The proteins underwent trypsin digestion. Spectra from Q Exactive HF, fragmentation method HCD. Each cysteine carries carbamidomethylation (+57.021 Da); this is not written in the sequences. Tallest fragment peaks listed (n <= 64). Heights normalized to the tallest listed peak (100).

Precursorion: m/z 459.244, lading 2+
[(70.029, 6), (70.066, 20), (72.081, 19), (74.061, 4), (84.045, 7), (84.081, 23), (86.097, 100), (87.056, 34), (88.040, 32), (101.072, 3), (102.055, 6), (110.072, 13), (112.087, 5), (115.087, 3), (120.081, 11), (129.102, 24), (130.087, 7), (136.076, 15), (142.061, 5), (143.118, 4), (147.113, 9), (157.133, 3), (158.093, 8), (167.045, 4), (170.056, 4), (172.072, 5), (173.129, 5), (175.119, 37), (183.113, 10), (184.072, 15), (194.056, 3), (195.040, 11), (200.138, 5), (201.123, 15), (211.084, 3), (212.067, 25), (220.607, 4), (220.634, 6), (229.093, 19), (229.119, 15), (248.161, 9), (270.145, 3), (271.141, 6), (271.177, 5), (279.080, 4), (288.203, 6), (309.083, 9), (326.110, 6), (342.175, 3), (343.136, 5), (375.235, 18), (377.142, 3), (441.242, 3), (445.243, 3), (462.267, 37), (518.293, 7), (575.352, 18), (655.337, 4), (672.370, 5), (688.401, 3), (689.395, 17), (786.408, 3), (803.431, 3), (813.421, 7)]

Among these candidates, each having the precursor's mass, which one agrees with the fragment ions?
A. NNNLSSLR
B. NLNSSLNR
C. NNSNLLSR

Answer: A
Matching the b and y ions to the spectrum gives 9 for A, 3 for B and 5 for C.

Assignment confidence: 0.99
Interpreted peaks: L/I immonium = 86.097; a1 = 87.056; R-NH3 immonium = 112.087; y1-NH3 = 158.093; int(LS-CO) = 173.129; y1 = 175.119; int(LS-H2O) = 183.113; int(LS) = 201.123; b2-H2O = 211.084; b2-NH3 = 212.067; b2 = 229.093; y2-NH3 = 271.177; y2 = 288.203; b3-NH3 = 326.110; int(NNL) = 342.175; b3 = 343.136; y3 = 375.235; y4-NH3 = 445.243; y4 = 462.267; y5 = 575.352; y6-NH3 = 672.370; y6 = 689.395; y7-NH3 = 786.408; y7 = 803.431